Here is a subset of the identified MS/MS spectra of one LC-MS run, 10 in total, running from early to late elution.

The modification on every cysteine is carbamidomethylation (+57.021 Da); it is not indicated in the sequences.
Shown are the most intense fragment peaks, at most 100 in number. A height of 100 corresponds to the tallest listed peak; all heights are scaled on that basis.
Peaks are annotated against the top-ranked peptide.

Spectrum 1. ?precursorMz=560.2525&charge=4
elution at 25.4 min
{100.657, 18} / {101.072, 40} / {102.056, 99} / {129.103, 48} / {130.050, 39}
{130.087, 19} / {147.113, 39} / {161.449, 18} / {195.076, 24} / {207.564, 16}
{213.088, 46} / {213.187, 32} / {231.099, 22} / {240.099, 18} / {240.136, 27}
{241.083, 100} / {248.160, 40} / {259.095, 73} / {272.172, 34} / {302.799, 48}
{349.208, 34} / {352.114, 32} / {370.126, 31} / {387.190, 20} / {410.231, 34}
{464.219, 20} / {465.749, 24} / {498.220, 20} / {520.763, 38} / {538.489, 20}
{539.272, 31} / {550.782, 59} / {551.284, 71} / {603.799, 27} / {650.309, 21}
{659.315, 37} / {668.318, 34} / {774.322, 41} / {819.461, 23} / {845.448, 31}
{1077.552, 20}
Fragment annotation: y1 (147.11); y2 (248.16); y8 (819.46); y8 2+ (410.23); y10 (1077.55); y10 2+ (539.27); y11 2+ (603.80); y12 2+ (668.32); b3 (387.19); b6 (774.32); y1-H2O (129.10); y1-NH3 (130.09); y9-H2O 2+ (465.75); y12-H2O 2+ (659.32); b2-H2O (240.14); b4-H2O (498.22); immonium E (102.06)
Best match: KEEEEEEEEEEGASKEVTK (0.90)
Elemental formula: C90H144N22O44
Error: +4.6 ppm
Bonds covered: 8 of 18
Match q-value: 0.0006
Protein match: Alpha-internexin (Ina, P23565)
Protein's organism: Rattus norvegicus
Order not fixed by the main ion series: K1-E3, G12-V17

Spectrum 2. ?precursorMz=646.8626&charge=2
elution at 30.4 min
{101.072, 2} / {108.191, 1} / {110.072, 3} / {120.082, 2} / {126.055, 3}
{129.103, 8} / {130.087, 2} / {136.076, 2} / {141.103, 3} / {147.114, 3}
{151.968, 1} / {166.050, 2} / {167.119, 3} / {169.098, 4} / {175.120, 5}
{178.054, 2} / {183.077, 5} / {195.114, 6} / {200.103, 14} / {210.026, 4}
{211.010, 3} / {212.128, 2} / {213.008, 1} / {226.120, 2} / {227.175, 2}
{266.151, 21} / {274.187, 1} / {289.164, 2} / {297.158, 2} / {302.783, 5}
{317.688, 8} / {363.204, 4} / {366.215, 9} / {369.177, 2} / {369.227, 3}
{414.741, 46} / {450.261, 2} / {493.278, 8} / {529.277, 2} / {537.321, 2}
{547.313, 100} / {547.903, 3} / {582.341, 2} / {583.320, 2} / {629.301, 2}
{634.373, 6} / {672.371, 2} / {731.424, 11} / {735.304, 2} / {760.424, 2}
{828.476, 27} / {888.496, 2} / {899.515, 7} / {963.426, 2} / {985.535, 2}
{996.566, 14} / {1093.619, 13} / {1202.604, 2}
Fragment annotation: y1 (175.12); y3 (369.23); y5 (537.32); y6 (634.37); y6 2+ (317.69); y7 (731.42); y7 2+ (366.22); y8 (828.48); y8 2+ (414.74); y9 (899.52); y9 2+ (450.26); y10 (996.57); y11 (1093.62); y11 2+ (547.31); b2 (200.10); b3 (297.16); b2-NH3 (183.08); int PA-CO (141.10); int PP-CO (167.12); int PA (169.10); int PP (195.11); int QP (226.12); int PPA (266.15); int PPAP (363.20); immonium Q (101.07)
Best match: AQPPAPPPPAPPR (0.99)
Elemental formula: C60H93N17O15
Error: +5.4 ppm
Bonds covered: 9 of 12
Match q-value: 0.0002
Protein match: Family with sequence similarity 171, member A2 (Fam171a2, D3ZT47)
Protein's organism: Rattus norvegicus
Order not fixed by the main ion series: A1-Q2, P9-A10

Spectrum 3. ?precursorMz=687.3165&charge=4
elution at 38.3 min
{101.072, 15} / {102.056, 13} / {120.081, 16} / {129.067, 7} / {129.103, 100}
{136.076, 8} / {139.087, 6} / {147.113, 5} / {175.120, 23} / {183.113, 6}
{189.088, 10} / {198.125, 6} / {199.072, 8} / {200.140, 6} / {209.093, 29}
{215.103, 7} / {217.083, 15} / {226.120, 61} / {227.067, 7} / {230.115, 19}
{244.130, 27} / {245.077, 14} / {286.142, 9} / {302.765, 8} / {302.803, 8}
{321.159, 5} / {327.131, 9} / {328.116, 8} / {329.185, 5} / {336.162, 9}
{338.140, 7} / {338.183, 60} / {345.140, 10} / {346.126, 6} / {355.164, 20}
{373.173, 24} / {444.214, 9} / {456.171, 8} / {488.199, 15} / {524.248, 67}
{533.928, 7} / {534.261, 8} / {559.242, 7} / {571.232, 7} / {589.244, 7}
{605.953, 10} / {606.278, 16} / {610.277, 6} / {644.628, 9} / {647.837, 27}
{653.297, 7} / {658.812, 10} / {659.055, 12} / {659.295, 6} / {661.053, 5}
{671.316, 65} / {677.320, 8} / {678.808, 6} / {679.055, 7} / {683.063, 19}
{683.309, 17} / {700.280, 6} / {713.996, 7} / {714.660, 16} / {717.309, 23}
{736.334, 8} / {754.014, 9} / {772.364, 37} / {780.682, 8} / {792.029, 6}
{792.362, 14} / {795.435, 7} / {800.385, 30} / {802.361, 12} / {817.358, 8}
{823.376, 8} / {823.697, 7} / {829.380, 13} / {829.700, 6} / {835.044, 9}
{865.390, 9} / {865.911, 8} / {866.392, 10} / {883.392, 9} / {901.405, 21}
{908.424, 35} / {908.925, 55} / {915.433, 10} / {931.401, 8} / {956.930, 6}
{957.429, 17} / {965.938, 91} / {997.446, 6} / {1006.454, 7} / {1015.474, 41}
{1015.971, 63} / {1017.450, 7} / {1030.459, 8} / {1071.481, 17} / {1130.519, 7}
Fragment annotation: y1 (175.12); y2 (338.18); y4 (524.25); y5 (671.32); y5 2+ (336.16); y6 (772.36); y7 (901.41); y13 2+ (800.39); y13 3+ (533.93); y15 2+ (908.42); y15 3+ (605.95); y16 2+ (965.94); y17 2+ (1015.47); y17 3+ (677.32); y20 3+ (792.03); y21 3+ (835.04); b2 (244.13); b3 (373.17); b4 (488.20); b5 (589.24); b6 (717.31); b8 (931.40); b13 2+ (736.33); b15 2+ (865.91); y2-NH3 (321.16); y7-H2O (883.39); y16-H2O 2+ (956.93); y16-NH3 2+ (957.43); y17-H2O 2+ (1006.45); b2-H2O (226.12); b3-H2O (355.16); b5-H2O (571.23); b6-NH3 (700.28); b12-H2O 2+ (678.81); precursor-NH3 4+ (683.06); int DT-CO (189.09); int DT-H2O (199.07); int VD (215.10); int DT (217.08); int ED-H2O (227.07); int TQ (230.12); int ED (245.08); int DTQ-H2O (327.13); int EDT-H2O (328.12); int TQV (329.19); int DTQ (345.14); int EDT (346.13); int DTQV (444.21); immonium Q (101.07); immonium E (102.06); immonium F (120.08); immonium Y (136.08); y13 3+ 13C (534.26); precursor-NH3 4+ 13C (683.31); y20 3+ 13C (792.36); y15 2+ 13C (908.93); y17 2+ 13C (1015.97)
Best match: DKEDTQVDSEARPMKDETFGEYR (0.99)
Elemental formula: C114H176N32O45S
Error: +6.6 ppm
Bonds covered: 16 of 22
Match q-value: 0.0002
Order not fixed by the main ion series: D1-K2, S9-E10, A11-P13, M14-K15, G20-E21

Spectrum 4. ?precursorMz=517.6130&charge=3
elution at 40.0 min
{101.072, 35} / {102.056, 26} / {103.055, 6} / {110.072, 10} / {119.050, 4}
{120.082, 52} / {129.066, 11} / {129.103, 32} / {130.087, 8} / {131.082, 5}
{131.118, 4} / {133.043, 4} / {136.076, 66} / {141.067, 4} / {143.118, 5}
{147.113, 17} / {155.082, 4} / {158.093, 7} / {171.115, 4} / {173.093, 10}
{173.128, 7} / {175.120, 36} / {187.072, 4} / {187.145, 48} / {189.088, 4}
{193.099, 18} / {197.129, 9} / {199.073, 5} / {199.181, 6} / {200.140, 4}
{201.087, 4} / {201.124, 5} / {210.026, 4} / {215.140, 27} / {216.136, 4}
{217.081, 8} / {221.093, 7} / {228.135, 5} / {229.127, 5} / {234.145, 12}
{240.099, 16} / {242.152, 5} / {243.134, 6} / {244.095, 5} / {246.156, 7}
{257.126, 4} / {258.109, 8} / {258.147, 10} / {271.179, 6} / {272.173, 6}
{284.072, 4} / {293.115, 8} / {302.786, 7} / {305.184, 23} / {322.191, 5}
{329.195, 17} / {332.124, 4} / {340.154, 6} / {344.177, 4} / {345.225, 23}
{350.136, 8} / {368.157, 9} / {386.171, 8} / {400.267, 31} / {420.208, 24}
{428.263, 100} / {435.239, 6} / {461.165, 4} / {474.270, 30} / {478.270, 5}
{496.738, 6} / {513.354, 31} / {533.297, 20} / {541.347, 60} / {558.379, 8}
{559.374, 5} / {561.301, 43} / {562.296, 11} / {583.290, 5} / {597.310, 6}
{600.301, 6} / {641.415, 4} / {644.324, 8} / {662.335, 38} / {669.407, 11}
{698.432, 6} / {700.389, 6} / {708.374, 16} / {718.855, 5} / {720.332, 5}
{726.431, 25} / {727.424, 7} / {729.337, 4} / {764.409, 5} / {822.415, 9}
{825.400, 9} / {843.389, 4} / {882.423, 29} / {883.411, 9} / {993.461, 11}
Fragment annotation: y1 (147.11); y2 (234.15); y3 (305.18); y4 (420.21); y5 (533.30); y6 (662.34); y7 (825.40); y8 (882.42); y10 2+ (562.30); b3 (329.20); b4 (428.26); b5 (541.35); b5 2+ (271.18); b6 (669.41); b7 (726.43); y1-H2O (129.10); y1-NH3 (130.09); y2-H2O (216.14); y5-H2O 2+ (258.15); y6-H2O (644.32); y9-NH3 (993.46); y9-H2O 2+ (496.74); a4 (400.27); a5 (513.35); a6 (641.42); a7 (698.43); int GYE-H2O (332.12); int GYE (350.14); immonium Q (101.07); immonium E (102.06); immonium Y (136.08)
Best match: RTAVLQGYEIDASK (0.99)
Elemental formula: C67H111N19O23
Error: +4.6 ppm
Bonds covered: 11 of 13
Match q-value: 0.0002
Order not fixed by the main ion series: R1-A3

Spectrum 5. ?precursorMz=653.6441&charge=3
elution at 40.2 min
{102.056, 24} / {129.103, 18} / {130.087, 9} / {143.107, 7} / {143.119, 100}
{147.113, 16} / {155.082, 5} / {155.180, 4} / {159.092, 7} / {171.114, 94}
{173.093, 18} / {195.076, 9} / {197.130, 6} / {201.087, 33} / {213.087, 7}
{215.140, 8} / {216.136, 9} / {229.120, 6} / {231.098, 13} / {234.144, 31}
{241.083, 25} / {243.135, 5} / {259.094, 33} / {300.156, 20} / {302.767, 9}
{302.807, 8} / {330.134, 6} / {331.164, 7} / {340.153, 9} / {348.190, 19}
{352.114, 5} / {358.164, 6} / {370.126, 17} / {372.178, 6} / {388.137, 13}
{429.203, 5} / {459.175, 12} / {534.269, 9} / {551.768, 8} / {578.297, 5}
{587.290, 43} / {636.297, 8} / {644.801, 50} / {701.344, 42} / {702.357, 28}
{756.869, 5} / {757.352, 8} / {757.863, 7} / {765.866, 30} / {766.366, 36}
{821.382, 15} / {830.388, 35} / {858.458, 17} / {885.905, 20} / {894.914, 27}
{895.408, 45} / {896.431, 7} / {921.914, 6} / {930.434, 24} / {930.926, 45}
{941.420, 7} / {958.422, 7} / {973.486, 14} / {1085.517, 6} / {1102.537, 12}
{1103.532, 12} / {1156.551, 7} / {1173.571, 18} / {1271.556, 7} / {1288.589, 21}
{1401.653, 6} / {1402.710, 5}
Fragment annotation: y1 (147.11); y2 (234.14); y3 (348.19); y4 (534.27); y6 (702.36); y7 (858.46); y8 (973.49); y9 (1102.54); y9 2+ (551.77); y10 (1173.57); y10 2+ (587.29); y11 (1288.59); y11 2+ (644.80); y12 2+ (701.34); y13 2+ (765.87); y14 2+ (830.39); y15 2+ (894.91); y16 2+ (930.43); b2 (171.11); b3 (300.16); b4 (429.20); y1-H2O (129.10); y1-NH3 (130.09); y2-H2O (216.14); y3-NH3 (331.16); y9-NH3 (1085.52); y10-NH3 (1156.55); y11-NH3 (1271.56); y11-NH3 2+ (636.30); y13-H2O 2+ (756.87); y13-NH3 2+ (757.35); y14-H2O 2+ (821.38); y15-H2O 2+ (885.91); y16-NH3 2+ (921.91); a2 (143.12); int AE-CO (173.09); int AE (201.09); int EL-CO (215.14); int LD (229.12); int EE-CO (231.10); int EE-H2O (241.08); int EL (243.14); int EE (259.09); int ELD-H2O (340.15); int ELD (358.16); int EEE-H2O (370.13); int EEL (372.18); int EEE (388.14); int AEEE (459.18); immonium E (102.06); immonium W (159.09); y13 2+ 13C (766.37); y15 2+ 13C (895.41); y9 13C (1103.53)
Best match: VAEEELDAEDRPAWNSK (0.99)
Elemental formula: C83H127N23O32
Error: +4.4 ppm
Bonds covered: 15 of 16
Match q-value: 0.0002
Protein match: Sodium-dependent neutral amino acid transporter SLC6A17 (Slc6a17, P31662)
Protein's organism: Rattus norvegicus
Order not fixed by the main ion series: P12-A13

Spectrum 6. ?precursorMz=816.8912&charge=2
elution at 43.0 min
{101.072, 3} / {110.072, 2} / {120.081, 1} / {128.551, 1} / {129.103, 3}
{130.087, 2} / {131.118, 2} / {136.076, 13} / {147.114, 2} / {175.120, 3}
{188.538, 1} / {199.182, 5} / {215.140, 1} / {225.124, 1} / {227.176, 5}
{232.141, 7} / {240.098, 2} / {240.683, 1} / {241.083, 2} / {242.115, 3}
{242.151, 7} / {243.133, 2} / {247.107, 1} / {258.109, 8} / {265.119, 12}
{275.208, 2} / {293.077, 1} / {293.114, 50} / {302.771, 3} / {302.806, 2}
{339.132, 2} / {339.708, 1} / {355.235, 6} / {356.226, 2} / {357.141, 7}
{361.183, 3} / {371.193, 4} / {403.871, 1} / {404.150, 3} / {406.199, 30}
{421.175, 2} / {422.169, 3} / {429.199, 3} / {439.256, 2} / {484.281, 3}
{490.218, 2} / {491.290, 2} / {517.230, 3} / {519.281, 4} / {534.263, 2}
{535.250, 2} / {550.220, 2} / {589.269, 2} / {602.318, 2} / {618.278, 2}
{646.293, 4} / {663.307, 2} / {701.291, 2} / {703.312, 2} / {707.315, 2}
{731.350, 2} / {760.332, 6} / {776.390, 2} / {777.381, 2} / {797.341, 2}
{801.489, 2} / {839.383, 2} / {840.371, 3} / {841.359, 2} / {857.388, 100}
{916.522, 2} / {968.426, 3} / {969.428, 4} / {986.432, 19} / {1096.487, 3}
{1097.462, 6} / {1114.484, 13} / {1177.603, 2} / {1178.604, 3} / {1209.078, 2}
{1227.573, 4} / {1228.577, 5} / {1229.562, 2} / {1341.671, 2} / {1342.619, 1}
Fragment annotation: y1 (175.12); y2 (232.14); y3 (361.18); y7 (589.27); y8 (646.29); y9 (703.31); y10 (760.33); y11 (857.39); y11 2+ (429.20); y12 (986.43); y13 (1114.48); y14 (1227.57); b2 (293.11); b3 (406.20); b4 (519.28); b6 (776.39); y11-H2O (839.38); y11-NH3 (840.37); y12-H2O (968.43); y13-H2O (1096.49); y13-NH3 (1097.46); a2 (265.12); a4 (491.29); int LL-CO (199.18); int EL-CO (215.14); int EL-H2O (225.12); int LL (227.18); int QE-H2O (240.10); int LQ (242.15); int EL (243.13); int QE (258.11); int LLQ (355.24); int LQE (371.19); int ELLQ (484.28); immonium Q (101.07); immonium Y (136.08); y14 13C (1228.58)
Best match: YELLQEPGGGGGGGEGR (0.99)
Elemental formula: C68H105N21O26
Error: +8.5 ppm
Bonds covered: 12 of 16
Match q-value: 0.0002
Protein match: Protocadherin 7 (Pcdh7, A0A8I6AB03)
Protein's organism: Rattus norvegicus
Order not fixed by the main ion series: Y1-E2

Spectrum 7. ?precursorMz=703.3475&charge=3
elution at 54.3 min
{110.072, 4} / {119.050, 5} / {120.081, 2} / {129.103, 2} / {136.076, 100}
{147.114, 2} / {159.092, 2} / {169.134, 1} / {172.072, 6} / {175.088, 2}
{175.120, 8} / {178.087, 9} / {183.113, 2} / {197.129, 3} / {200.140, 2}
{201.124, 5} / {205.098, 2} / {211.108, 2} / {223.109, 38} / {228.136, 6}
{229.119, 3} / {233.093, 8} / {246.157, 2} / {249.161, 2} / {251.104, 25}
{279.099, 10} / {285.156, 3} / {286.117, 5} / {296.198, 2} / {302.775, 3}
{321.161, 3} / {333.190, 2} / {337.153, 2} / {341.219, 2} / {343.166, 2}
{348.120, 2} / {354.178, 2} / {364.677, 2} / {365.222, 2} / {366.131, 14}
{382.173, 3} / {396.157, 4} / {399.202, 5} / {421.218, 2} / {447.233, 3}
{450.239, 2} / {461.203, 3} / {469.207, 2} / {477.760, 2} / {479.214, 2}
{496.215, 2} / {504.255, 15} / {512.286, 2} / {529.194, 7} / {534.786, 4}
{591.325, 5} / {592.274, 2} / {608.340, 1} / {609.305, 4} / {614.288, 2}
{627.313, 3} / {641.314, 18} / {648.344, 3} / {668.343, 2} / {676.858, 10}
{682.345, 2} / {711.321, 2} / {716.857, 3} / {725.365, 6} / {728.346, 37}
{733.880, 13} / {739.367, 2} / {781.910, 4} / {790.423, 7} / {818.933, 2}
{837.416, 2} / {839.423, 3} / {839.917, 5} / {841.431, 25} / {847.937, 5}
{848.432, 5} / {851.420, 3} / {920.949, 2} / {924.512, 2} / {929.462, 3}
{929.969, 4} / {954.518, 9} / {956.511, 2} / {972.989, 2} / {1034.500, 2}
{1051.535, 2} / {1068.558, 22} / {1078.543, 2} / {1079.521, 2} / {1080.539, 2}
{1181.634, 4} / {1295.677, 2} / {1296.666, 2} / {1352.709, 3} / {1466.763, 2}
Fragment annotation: y1 (175.12); y2 (246.16); y3 (333.19); y4 (447.23); y5 (504.26); y6 (641.31); y6 2+ (321.16); y7 (728.35); y7 2+ (364.68); y8 (841.43); y8 2+ (421.22); y9 (954.52); y9 2+ (477.76); y10 (1068.56); y10 2+ (534.79); y11 (1181.63); y11 2+ (591.33); y12 (1295.68); y12 2+ (648.34); y13 (1352.71); y13 2+ (676.86); y14 (1466.76); y14 2+ (733.88); y15 2+ (790.42); y16 2+ (847.94); y17 2+ (929.46); y18 2+ (972.99); b2 (251.10); b4 (529.19); y7-NH3 (711.32); y10-NH3 (1051.54); y13-NH3 2+ (668.34); y14-NH3 2+ (725.37); y15-NH3 2+ (781.91); y16-NH3 2+ (839.42); y17-NH3 2+ (920.95); b2-H2O (233.09); b3-H2O (396.16); a2 (223.11); int NG (172.07); int LS-H2O (183.11); int LN-CO (200.14); int LS (201.12); int LN (228.14); int DL (229.12); int YD (279.10); int LNG (285.16); int NGN (286.12); int INL (341.22); int DLN (343.17); int SYD-H2O (348.12); int SYD (366.13); int LNGN (399.20); int SYDL (479.21); immonium H (110.07); immonium Y (136.08); y16 2+ 13C (848.43); y17 2+ 13C (929.97)
Best match: YSYDLNGNINLLSHGNSAR (0.99)
Elemental formula: C90H138N28O31
Error: +5.9 ppm
Bonds covered: 18 of 18
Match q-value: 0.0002
Order not fixed by the main ion series: none

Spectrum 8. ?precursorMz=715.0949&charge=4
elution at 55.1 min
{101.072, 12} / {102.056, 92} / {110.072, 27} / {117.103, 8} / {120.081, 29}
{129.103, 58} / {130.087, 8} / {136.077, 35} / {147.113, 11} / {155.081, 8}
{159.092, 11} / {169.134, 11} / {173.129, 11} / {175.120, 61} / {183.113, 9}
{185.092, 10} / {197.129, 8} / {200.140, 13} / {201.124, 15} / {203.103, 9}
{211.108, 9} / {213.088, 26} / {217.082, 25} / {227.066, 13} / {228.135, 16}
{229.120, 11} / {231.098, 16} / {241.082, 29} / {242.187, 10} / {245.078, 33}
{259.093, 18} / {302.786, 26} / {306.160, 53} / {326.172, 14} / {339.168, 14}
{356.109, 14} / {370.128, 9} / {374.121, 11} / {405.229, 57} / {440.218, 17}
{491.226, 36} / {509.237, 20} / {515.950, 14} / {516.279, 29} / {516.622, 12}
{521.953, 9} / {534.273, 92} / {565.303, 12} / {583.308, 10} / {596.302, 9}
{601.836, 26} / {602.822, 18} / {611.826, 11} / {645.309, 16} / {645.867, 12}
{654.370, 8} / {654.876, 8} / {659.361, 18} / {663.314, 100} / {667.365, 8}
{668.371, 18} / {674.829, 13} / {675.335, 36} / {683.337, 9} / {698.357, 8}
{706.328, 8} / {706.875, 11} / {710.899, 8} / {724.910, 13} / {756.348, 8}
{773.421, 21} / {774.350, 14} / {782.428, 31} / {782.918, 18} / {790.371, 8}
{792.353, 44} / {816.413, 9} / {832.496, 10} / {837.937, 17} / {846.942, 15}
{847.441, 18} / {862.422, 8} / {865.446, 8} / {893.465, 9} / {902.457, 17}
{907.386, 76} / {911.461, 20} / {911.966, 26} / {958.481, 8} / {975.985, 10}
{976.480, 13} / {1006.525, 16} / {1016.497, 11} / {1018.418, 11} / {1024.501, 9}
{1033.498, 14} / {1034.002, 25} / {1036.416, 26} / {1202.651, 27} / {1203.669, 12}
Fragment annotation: y1 (175.12); y2 (306.16); y3 (405.23); y4 (534.27); y5 (663.31); y6 (792.35); y7 (907.39); y8 (1036.42); b2 (231.10); b10 2+ (611.83); b11 2+ (668.37); b12 2+ (724.91); b13 2+ (782.43); b13 3+ (521.95); b14 2+ (846.94); b15 2+ (911.46); b16 2+ (975.99); b17 2+ (1033.50); y5-H2O (645.31); y6-H2O (774.35); y8-H2O (1018.42); b2-H2O (213.09); b3-H2O (326.17); b5-H2O (583.31); b10-H2O 2+ (602.82); b11-H2O 2+ (659.36); b13-H2O 2+ (773.42); b14-H2O 2+ (837.94); b15-H2O 2+ (902.46); b17-H2O 2+ (1024.50); a1 (102.06); a2 (203.10); int NI-CO (200.14); int LD-CO (201.12); int DE-CO (217.08); int DE-H2O (227.07); int NI (228.14); int LD (229.12); int EE-H2O (241.08); int IK (242.19); int DE (245.08); int EE (259.09); int DEE-H2O (356.11); int DEE (374.12); immonium H (110.07); b14 2+ 13C (847.44); b15 2+ 13C (911.97); b16 2+ 13C (976.48); b17 2+ 13C (1034.00)
Best match: ETIKENIKEHLLDEEEDEEEVMR (0.99)
Elemental formula: C119H193N31O48S
Error: +5.9 ppm
Bonds covered: 14 of 22
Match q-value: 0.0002
Protein match: WD repeat-containing protein 7 (Wdr7, Q9ERH3)
Protein's organism: Rattus norvegicus
Order not fixed by the main ion series: E1-T2, I3-H10

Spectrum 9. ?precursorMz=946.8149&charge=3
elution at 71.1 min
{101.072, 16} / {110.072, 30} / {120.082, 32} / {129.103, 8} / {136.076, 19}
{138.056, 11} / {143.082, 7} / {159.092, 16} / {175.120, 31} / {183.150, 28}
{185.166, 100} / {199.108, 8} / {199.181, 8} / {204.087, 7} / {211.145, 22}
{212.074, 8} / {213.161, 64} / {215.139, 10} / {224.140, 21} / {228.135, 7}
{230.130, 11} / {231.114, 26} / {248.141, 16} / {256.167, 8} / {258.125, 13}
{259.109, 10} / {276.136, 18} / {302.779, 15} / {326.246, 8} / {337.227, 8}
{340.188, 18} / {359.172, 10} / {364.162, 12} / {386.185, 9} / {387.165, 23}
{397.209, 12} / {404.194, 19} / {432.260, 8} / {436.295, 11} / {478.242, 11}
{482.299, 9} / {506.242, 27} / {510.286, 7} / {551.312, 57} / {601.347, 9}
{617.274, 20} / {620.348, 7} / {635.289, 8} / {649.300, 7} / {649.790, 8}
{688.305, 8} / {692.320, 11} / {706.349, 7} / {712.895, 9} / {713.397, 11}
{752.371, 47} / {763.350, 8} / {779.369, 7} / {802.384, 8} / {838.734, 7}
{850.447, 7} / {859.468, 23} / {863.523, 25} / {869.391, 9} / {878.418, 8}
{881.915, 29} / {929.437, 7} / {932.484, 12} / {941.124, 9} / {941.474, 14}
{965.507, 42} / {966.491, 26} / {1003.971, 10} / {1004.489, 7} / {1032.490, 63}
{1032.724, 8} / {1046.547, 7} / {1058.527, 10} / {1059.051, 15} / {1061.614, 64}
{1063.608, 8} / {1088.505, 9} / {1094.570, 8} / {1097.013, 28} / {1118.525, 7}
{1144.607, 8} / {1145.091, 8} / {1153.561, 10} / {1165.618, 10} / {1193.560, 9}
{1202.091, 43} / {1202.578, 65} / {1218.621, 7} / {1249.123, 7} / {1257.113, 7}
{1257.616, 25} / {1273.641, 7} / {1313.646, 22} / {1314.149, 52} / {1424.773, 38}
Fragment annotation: y1 (175.12); y7 (863.52); y7 2+ (432.26); y9 (1061.61); y12 (1424.77); y12 2+ (712.90); y15 2+ (859.47); y17 2+ (965.51); y18 2+ (1058.53); b2 (276.14); b3 (404.19); b21 2+ (1202.58); y15-H2O 2+ (850.45); y22-NH3 2+ (1273.64); b2-H2O (258.13); b2-NH3 (259.11); b3-H2O (386.19); b3-NH3 (387.17); b5-NH3 (635.29); b11-H2O 2+ (649.30); b11-NH3 2+ (649.79); b16-NH3 2+ (929.44); b21-H2O 2+ (1193.56); a1 (101.07); a2 (248.14); precursor-NH3 3+ (941.12); int TAW (359.17); int PEH (364.16); int FTAW (506.24); immonium H (110.07); immonium F (120.08); immonium W (159.09); y12 2+ 13C (713.40)
Best match: QFQFTAWPDHGVPEHPTPFLAFLR (0.90)
Elemental formula: C137H188N34O33
Error: +5.3 ppm
Bonds covered: 10 of 23
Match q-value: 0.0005
Order not fixed by the main ion series: Q1-F2, F4-A6, P8-D9, H10-V12, P13-H15, P16-T17, P18-A21, F22-L23

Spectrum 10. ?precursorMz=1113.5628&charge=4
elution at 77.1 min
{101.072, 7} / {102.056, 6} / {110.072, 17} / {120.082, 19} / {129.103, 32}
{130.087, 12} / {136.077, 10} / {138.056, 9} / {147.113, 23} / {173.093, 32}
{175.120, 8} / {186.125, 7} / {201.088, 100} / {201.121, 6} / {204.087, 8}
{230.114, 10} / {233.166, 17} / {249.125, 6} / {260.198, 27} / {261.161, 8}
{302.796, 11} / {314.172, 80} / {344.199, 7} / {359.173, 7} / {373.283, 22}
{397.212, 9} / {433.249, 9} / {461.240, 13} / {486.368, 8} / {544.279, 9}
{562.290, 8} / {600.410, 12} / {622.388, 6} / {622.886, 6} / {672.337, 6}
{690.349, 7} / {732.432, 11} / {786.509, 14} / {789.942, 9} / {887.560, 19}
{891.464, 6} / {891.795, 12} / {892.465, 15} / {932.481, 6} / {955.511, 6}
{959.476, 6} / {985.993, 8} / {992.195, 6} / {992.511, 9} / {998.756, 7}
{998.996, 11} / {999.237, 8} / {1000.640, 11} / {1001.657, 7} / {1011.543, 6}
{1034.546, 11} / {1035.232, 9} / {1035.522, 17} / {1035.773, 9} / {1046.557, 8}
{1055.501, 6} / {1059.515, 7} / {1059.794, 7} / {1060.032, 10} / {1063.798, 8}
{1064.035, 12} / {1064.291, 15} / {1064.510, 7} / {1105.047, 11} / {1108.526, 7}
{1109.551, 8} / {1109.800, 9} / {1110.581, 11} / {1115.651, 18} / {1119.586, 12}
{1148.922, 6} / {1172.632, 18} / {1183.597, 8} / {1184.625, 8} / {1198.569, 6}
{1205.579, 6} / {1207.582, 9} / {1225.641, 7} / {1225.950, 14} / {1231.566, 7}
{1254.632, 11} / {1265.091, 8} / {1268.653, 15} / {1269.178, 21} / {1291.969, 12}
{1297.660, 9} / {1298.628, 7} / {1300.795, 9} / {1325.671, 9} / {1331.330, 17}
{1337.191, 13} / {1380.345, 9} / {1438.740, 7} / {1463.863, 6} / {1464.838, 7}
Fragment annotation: y1 (147.11); y2 (260.20); y3 (373.28); y4 (486.37); y5 (600.41); y7 (786.51); y8 (887.56); y9 (1000.64); y11 2+ (622.39); y12 (1300.80); y13 (1463.86); y13 2+ (732.43); y14 2+ (789.94); y18 2+ (1011.54); y21 2+ (1183.60); y23 2+ (1268.65); y24 2+ (1337.19); y24 3+ (891.80); y33 3+ (1254.63); b2 (201.09); b3 (314.17); b4 (461.24); b5 (562.29); b6 (690.35); y1-H2O (129.10); y1-NH3 (130.09); y20-NH3 2+ (1110.58); b5-H2O (544.28); b6-H2O (672.34); a2 (173.09); a4 (433.25); int GK (186.13); int TQ (230.11); int LF-CO (233.17); int FT (249.13); int LF (261.16); immonium Q (101.07); immonium E (102.06); immonium H (110.07); immonium F (120.08); immonium Y (136.08); y11 2+ 13C (622.89)
Best match: AELFTQSCADLDKWLHGLESQIQSDDYGKDLTSVNILLK (0.99)
Elemental formula: C196H308N50O66S
Error: +4.9 ppm
Bonds covered: 21 of 38
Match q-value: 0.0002
Order not fixed by the main ion series: A1-E2, S7-L15, G17-L18, E19-Q21, I22-D25, K29-D30, S33-V34

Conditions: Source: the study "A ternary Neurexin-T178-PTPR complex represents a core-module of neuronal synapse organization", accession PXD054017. The study's record names Mus musculus and Rattus norvegicus. enzyme=trypsin. The experiment used HCD for fragmentation.